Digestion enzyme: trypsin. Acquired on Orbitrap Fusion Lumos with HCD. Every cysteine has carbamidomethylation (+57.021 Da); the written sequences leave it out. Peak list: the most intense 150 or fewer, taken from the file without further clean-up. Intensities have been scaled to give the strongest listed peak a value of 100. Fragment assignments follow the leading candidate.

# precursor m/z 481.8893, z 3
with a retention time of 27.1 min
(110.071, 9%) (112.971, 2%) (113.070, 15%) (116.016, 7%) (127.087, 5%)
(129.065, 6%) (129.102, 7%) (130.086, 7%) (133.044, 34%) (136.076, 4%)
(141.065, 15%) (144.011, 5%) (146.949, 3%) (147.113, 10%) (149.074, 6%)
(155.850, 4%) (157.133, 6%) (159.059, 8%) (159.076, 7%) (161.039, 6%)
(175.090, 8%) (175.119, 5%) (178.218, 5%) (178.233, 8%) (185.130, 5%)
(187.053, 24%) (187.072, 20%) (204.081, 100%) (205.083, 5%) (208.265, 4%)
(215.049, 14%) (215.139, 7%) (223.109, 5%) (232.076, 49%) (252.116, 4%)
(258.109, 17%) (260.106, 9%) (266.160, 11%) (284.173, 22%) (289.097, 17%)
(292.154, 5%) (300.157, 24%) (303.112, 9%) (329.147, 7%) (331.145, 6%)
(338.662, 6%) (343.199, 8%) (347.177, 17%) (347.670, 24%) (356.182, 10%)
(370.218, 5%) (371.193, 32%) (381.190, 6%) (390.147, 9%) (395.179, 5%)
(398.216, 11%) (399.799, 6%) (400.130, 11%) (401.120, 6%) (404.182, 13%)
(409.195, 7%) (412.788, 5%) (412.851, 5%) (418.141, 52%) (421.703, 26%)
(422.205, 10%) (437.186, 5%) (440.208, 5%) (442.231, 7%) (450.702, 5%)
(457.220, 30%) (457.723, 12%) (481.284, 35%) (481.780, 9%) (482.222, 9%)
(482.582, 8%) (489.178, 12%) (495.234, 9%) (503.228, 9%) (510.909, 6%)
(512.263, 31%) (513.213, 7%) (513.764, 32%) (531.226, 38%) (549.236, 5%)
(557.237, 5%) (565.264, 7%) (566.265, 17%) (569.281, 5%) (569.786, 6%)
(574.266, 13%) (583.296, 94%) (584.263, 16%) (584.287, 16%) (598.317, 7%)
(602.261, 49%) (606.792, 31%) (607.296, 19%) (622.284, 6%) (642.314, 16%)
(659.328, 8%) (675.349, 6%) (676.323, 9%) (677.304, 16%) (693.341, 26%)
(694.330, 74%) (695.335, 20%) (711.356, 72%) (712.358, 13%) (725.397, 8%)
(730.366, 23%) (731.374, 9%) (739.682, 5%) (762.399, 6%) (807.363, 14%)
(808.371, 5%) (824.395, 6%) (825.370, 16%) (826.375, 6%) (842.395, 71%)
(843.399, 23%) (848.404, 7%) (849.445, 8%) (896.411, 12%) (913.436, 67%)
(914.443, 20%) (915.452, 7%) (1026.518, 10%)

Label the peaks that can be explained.
a(2) (204.081), y(5) (583.296), y(6)-NH3 (694.330), y(6) (711.356), y(7) (842.395), y(8) (913.436), b(4) (418.141), b(6) (602.261), b(2) (232.076), b(5) (531.226), a(1) (133.044), y(9)++ (513.764), AGEI internal (371.193), y(11)++ (606.792), y(4) (512.263), y(8)++ (457.220), y(7)++ (421.703), y(6)-NH3++ (347.670), GEI internal (300.157), y(7) M+1 (843.399), y(2) (284.173), GE internal (187.072), y(6)-NH3 M+1 (695.335), y(8) M+1 (914.443), y(11)++ M+1 (607.296), AGE internal (258.109), b(3) (289.097), y(5)-NH3 (566.265), y(7)-NH3 (825.370), y(12)++ (642.314), y(6) M+1 (712.358), a(6) (574.266), y(8)-NH3 (896.411), y(8)++ M+1 (457.723), y(3) (398.216), b(4)-H2O (400.130), y(2)-H2O (266.160), y(9) (1026.518), y(7)++ M+1 (422.205), y(1) (147.113), y(6)++ (356.182), a(4) (390.147), a(5) (503.228), MQ internal (260.106), immonium H (110.071), y(4)-NH3 (495.234), GE-CO internal (159.076), y(1)-H2O (129.102), b(5)-H2O (513.213), y(1)-NH3 (130.086), y(8) M+2 (915.452), y(10)-H2O++ M+1 (569.786), AMQ internal (331.145), y(7)-NH3 M+1 (826.375), y(3)-NH3 (381.190), IA-CO internal (157.133), AG internal (129.065), IA internal (185.130), a(2) M+1 (205.083), y(5)++ (292.154), y(10)-H2O++ (569.281)

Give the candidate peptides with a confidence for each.
#1 CAGEIAMQANNHK [0.99]

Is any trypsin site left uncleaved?
Missed sites: 0.

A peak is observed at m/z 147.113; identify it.
m/z 147.113: y(1), the last residue (K), charge 1+.